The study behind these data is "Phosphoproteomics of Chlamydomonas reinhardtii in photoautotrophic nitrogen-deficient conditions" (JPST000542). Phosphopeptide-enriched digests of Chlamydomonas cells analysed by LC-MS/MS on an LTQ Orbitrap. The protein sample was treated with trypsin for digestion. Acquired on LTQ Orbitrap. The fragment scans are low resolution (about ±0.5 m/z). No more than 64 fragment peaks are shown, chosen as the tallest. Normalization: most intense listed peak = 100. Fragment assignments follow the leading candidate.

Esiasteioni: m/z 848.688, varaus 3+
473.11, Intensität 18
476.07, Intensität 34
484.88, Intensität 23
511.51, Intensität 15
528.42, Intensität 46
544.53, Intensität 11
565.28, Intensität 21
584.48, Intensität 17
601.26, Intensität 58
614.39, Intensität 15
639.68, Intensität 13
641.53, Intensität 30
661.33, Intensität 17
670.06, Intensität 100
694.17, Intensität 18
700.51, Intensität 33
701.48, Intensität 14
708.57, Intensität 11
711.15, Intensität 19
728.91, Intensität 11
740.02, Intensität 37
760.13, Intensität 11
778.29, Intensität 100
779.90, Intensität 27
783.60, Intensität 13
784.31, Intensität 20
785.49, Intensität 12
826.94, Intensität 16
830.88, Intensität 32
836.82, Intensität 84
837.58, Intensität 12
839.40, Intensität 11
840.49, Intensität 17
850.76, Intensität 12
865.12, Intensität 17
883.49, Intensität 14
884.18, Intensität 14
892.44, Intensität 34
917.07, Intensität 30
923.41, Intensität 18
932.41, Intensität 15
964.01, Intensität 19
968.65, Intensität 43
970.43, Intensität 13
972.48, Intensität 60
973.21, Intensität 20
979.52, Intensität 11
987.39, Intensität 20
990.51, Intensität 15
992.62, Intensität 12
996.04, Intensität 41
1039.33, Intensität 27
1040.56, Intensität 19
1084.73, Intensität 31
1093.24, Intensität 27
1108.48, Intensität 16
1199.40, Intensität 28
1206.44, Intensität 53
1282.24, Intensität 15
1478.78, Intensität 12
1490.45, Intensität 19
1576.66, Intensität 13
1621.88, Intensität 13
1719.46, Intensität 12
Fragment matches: 473.11 is y4, 544.53 is y5, 601.26 is y6, 700.51 is y7, 968.65 is y10, 484.88 is y10²⁺, 528.42 is y11²⁺, 641.53 is y13²⁺, 670.06 is y14²⁺, 778.29 is y16²⁺, 917.07 is y18²⁺, 996.04 is y20²⁺, 1039.33 is y21²⁺, 990.51 is b9, 1206.44 is b11, 1576.66 is b15, 972.48 is b19²⁺, 614.39 is b7-H3PO4, 892.44 is b9-H3PO4, 979.52 is b10-H3PO4, 1108.48 is b11-H3PO4, 740.02 is b15-H3PO4²⁺, 779.90 is b15-H2O²⁺, 1084.73 is b22-H2O²⁺, 701.48 is y7 iso1
Hits:
1) EGS(ph)LSGTDYSEGPESPGNVGANSPR (75%)
2) EGSLS(ph)GTDYSEGPESPGNVGANSPR (20%)
Measured neutral mass: 2543.042 Da